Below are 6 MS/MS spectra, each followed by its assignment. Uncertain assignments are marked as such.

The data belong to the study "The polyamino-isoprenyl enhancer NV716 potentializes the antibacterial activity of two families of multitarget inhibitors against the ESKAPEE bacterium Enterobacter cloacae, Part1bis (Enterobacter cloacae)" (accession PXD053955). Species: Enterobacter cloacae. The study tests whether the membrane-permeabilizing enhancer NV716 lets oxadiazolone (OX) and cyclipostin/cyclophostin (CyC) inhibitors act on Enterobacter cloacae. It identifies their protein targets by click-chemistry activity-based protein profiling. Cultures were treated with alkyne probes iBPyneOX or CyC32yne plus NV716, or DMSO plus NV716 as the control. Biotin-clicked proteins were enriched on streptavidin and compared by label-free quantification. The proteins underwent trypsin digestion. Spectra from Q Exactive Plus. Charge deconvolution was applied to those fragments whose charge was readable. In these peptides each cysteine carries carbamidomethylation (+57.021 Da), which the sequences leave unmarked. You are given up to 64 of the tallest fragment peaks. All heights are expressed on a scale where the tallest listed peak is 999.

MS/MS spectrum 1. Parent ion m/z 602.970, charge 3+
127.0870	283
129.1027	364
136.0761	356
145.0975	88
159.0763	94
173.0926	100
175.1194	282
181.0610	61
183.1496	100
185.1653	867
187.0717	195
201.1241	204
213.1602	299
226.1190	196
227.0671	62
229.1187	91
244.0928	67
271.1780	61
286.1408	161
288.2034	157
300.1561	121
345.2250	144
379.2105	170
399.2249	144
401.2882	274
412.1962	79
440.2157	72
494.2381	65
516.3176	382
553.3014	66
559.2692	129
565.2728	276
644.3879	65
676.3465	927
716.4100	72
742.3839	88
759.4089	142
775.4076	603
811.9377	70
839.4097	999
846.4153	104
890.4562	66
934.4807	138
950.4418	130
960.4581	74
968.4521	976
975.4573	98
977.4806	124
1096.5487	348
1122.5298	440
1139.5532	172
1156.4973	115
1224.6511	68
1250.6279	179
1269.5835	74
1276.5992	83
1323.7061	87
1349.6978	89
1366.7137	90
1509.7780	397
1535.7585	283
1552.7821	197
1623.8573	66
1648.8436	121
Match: ATPQWFVSMDQK(carb)GLR
Confidence in the match: tentative
Fragment assignments:
127.0870	283	?
129.1027	364	?
136.0761	356	?
145.0975	88	a2
159.0763	94	?
173.0926	100	b2
175.1194	282	y1
181.0610	61	?
183.1496	100	?
185.1653	867	?
187.0717	195	?
201.1241	204	?
213.1602	299	?
226.1190	196	?
227.0671	62	?
229.1187	91	?
244.0928	67	?
271.1780	61	y2-NH3
286.1408	161	?
288.2034	157	y2
300.1561	121	?
345.2250	144	y3
379.2105	170	?
399.2249	144	?
401.2882	274	?
412.1962	79	?
440.2157	72	?
494.2381	65	?
516.3176	382	y4
553.3014	66	?
559.2692	129	?
565.2728	276	?
644.3879	65	y5
676.3465	927	?
716.4100	72	?
742.3839	88	y6-NH3
759.4089	142	y6
775.4076	603	?
811.9377	70	?
839.4097	999	?
846.4153	104	?
890.4562	66	y7
934.4807	138	?
950.4418	130	?
960.4581	74	y8-NH3
968.4521	976	?
975.4573	98	?
977.4806	124	y8
1096.5487	348	?
1122.5298	440	?
1139.5532	172	?
1156.4973	115	?
1224.6511	68	?
1250.6279	179	?
1269.5835	74	?
1276.5992	83	?
1323.7061	87	?
1349.6978	89	?
1366.7137	90	?
1509.7780	397	?
1535.7585	283	?
1552.7821	197	?
1623.8573	66	?
1648.8436	121	?

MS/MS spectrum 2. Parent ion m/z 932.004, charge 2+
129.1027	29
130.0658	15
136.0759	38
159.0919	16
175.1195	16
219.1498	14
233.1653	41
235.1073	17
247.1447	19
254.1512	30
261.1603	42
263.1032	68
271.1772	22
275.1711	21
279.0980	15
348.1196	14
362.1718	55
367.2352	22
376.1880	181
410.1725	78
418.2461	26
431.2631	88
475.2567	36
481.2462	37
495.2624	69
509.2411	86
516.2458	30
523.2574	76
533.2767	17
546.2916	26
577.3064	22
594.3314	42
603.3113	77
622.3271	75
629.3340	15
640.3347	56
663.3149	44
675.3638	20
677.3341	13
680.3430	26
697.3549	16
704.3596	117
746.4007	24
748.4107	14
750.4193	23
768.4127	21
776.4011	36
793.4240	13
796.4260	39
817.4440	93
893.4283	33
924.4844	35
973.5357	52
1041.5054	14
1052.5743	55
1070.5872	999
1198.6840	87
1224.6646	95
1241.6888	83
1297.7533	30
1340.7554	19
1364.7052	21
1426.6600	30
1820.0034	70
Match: IFDFVK(carb)PGVITGDGVQK
Confidence in the match: fairly confident
Fragment assignments:
129.1027	29	y1-H2O
130.0658	15	?
136.0759	38	?
159.0919	16	?
175.1195	16	?
219.1498	14	int FV-CO
233.1653	41	a2
235.1073	17	int FD-CO
247.1447	19	int FV
254.1512	30	int PGV
261.1603	42	b2
263.1032	68	int FD
271.1772	22	int VK(carb)
275.1711	21	y2
279.0980	15	?
348.1196	14	?
362.1718	55	int DFV
367.2352	22	int PGVI
376.1880	181	b3
410.1725	78	int FDF
418.2461	26	int FVK(carb)
431.2631	88	y4
475.2567	36	?
481.2462	37	?
495.2624	69	a4
509.2411	86	int FDFV
516.2458	30	?
523.2574	76	b4
533.2767	17	int DFVK(carb)
546.2916	26	y5
577.3064	22	?
594.3314	42	a5
603.3113	77	y6
622.3271	75	b5
629.3340	15	?
640.3347	56	?
663.3149	44	?
675.3638	20	?
677.3341	13	?
680.3430	26	?
697.3549	16	?
704.3596	117	y7
746.4007	24	?
748.4107	14	?
750.4193	23	?
768.4127	21	?
776.4011	36	b6-NH3
793.4240	13	b6
796.4260	39	?
817.4440	93	y8
893.4283	33	?
924.4844	35	?
973.5357	52	y10
1041.5054	14	?
1052.5743	55	y11-H2O
1070.5872	999	y11
1198.6840	87	?
1224.6646	95	y12-NH3
1241.6888	83	y12
1297.7533	30	?
1340.7554	19	y13
1364.7052	21	?
1426.6600	30	?
1820.0034	70	?

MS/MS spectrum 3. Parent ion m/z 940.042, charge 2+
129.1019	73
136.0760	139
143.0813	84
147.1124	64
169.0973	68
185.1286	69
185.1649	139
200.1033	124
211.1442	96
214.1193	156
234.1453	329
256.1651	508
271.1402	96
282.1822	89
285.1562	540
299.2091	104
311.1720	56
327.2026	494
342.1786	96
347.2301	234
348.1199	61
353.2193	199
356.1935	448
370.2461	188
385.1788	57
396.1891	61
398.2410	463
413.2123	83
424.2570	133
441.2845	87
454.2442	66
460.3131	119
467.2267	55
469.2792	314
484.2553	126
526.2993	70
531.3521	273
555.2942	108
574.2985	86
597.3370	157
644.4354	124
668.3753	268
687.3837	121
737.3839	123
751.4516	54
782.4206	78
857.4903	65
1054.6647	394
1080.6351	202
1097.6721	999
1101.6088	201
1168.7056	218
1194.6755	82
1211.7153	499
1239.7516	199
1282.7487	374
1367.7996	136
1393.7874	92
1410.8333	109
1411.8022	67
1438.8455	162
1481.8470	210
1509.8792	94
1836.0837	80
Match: AAIAAAQANPNAK(carb)IALISK
Confidence in the match: fairly confident
Fragment assignments:
129.1019	73	y1-H2O
136.0760	139	?
143.0813	84	b2
147.1124	64	y1
169.0973	68	?
185.1286	69	int AI
185.1649	139	?
200.1033	124	int AQ
211.1442	96	?
214.1193	156	int AAA
234.1453	329	y2
256.1651	508	b3
271.1402	96	int AAQ
282.1822	89	?
285.1562	540	?
299.2091	104	a4
311.1720	56	?
327.2026	494	b4
342.1786	96	int AAAQ
347.2301	234	y3
348.1199	61	?
353.2193	199	?
356.1935	448	?
370.2461	188	a5
385.1788	57	int AQAN
396.1891	61	?
398.2410	463	b5
413.2123	83	?
424.2570	133	?
441.2845	87	a6
454.2442	66	int PNAK(carb)
460.3131	119	y4
467.2267	55	?
469.2792	314	b6
484.2553	126	?
526.2993	70	?
531.3521	273	y5
555.2942	108	?
574.2985	86	?
597.3370	157	b7
644.4354	124	y6
668.3753	268	b8
687.3837	121	?
737.3839	123	?
751.4516	54	?
782.4206	78	b9
857.4903	65	?
1054.6647	394	?
1080.6351	202	y10-NH3
1097.6721	999	y10
1101.6088	201	?
1168.7056	218	?
1194.6755	82	y11-NH3
1211.7153	499	y11
1239.7516	199	?
1282.7487	374	y12
1367.7996	136	?
1393.7874	92	y13-NH3
1410.8333	109	?
1411.8022	67	?
1438.8455	162	?
1481.8470	210	y14
1509.8792	94	?
1836.0837	80	?

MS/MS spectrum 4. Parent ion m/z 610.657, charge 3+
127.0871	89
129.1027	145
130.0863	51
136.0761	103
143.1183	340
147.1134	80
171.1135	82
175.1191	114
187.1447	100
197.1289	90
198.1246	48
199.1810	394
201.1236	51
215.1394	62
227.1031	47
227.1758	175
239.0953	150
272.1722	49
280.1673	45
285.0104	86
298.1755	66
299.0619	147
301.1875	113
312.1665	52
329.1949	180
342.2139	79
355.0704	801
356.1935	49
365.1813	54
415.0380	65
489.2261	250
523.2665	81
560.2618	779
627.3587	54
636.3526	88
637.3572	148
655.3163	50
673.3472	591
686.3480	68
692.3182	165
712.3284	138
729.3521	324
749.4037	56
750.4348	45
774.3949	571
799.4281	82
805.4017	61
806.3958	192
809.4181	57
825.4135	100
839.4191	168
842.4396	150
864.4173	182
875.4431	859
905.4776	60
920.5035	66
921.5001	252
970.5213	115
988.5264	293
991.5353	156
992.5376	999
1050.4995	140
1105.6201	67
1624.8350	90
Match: AVK(carb)SENGLLTTIACGPR
Confidence in the match: fairly confident
Fragment assignments:
127.0871	89	?
129.1027	145	?
130.0863	51	?
136.0761	103	?
143.1183	340	a2
147.1134	80	?
171.1135	82	b2
175.1191	114	y1
187.1447	100	int LT-CO
197.1289	90	int LT-H2O
198.1246	48	?
199.1810	394	int LL-CO
201.1236	51	?
215.1394	62	int LT
227.1031	47	?
227.1758	175	int LL
239.0953	150	?
272.1722	49	y2
280.1673	45	?
285.0104	86	?
298.1755	66	?
299.0619	147	?
301.1875	113	?
312.1665	52	y3-NH3
329.1949	180	y3
342.2139	79	b3
355.0704	801	?
356.1935	49	?
365.1813	54	b7 2+
415.0380	65	?
489.2261	250	y4
523.2665	81	?
560.2618	779	y5
627.3587	54	?
636.3526	88	?
637.3572	148	?
655.3163	50	?
673.3472	591	y6
686.3480	68	?
692.3182	165	?
712.3284	138	b7-NH3
729.3521	324	b7
749.4037	56	?
750.4348	45	?
774.3949	571	y7
799.4281	82	?
805.4017	61	?
806.3958	192	?
809.4181	57	?
825.4135	100	b8-NH3
839.4191	168	?
842.4396	150	b8
864.4173	182	?
875.4431	859	y8
905.4776	60	?
920.5035	66	?
921.5001	252	?
970.5213	115	y9-H2O
988.5264	293	y9
991.5353	156	?
992.5376	999	?
1050.4995	140	?
1105.6201	67	?
1624.8350	90	?

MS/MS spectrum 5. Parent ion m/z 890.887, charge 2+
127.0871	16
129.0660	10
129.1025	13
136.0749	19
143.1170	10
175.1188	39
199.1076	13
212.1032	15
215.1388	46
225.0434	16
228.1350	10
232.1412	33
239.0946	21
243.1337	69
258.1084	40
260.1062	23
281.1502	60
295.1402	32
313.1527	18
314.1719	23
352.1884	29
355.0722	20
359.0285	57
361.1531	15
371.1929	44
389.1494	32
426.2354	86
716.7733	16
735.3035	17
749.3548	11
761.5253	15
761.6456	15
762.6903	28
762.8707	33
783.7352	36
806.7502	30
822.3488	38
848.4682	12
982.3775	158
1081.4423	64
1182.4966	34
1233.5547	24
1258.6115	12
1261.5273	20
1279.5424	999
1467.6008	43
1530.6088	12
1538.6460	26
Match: IEAGMPTVCSES(fo)CVGR
Confidence in the match: leaning
Runners-up: IEAGMPTVCS(fo)ESCVGR, doubtful
Localization is not certain.
Fragment assignments (first sequence):
127.0871	16	?
129.0660	10	int AG
129.1025	13	?
136.0749	19	?
143.1170	10	?
175.1188	39	y1
199.1076	13	int PT
212.1032	15	?
215.1388	46	a2
225.0434	16	?
228.1350	10	?
232.1412	33	y2
239.0946	21	?
243.1337	69	b2
258.1084	40	int EAG
260.1062	23	int VC
281.1502	60	?
295.1402	32	?
313.1527	18	?
314.1719	23	b3
352.1884	29	?
355.0722	20	?
359.0285	57	?
361.1531	15	int TVC
371.1929	44	b4
389.1494	32	int EAGM
426.2354	86	?
716.7733	16	?
735.3035	17	y6
749.3548	11	?
761.5253	15	?
761.6456	15	?
762.6903	28	?
762.8707	33	?
783.7352	36	?
806.7502	30	?
822.3488	38	y7
848.4682	12	?
982.3775	158	y8
1081.4423	64	y9
1182.4966	34	y10
1233.5547	24	?
1258.6115	12	?
1261.5273	20	y11-H2O
1279.5424	999	y11
1467.6008	43	y13
1530.6088	12	?
1538.6460	26	y14

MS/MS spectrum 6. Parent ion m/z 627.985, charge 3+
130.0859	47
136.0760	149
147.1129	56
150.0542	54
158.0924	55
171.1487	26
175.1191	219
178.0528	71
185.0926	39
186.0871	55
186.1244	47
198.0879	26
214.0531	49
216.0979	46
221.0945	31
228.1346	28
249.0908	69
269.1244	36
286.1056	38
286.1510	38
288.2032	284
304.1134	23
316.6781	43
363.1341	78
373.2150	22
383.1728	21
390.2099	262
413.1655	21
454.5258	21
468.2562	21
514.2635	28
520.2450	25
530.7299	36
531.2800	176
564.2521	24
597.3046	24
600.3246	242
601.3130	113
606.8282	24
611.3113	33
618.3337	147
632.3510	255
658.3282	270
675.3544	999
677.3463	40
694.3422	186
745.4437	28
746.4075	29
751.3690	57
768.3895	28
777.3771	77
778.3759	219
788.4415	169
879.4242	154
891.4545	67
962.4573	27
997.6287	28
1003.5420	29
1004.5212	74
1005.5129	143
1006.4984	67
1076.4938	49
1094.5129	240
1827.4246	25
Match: KSSEVYGQTNIGGK(carb)GGTR
Confidence in the match: fairly confident
Fragment assignments:
130.0859	47	?
136.0760	149	immonium Y
147.1129	56	?
150.0542	54	?
158.0924	55	y1-NH3
171.1487	26	?
175.1191	219	y1
178.0528	71	?
185.0926	39	?
186.0871	55	int GQ
186.1244	47	?
198.0879	26	int TN-H2O
214.0531	49	?
216.0979	46	int TN
221.0945	31	int YG
228.1346	28	int NI
249.0908	69	?
269.1244	36	?
286.1056	38	int SSE-H2O
286.1510	38	int GGK(carb)
288.2032	284	?
304.1134	23	int SSE
316.6781	43	?
363.1341	78	?
373.2150	22	?
383.1728	21	?
390.2099	262	y4
413.1655	21	?
454.5258	21	?
468.2562	21	?
514.2635	28	?
520.2450	25	?
530.7299	36	?
531.2800	176	b5
564.2521	24	?
597.3046	24	?
600.3246	242	y6-H2O
601.3130	113	y6-NH3
606.8282	24	?
611.3113	33	?
618.3337	147	y6
632.3510	255	?
658.3282	270	y7-NH3
675.3544	999	y7
677.3463	40	?
694.3422	186	b6
745.4437	28	?
746.4075	29	?
751.3690	57	b7
768.3895	28	?
777.3771	77	?
778.3759	219	?
788.4415	169	y8
879.4242	154	b8
891.4545	67	?
962.4573	27	b9-H2O
997.6287	28	?
1003.5420	29	y10
1004.5212	74	?
1005.5129	143	?
1006.4984	67	?
1076.4938	49	b10-H2O
1094.5129	240	b10
1827.4246	25	?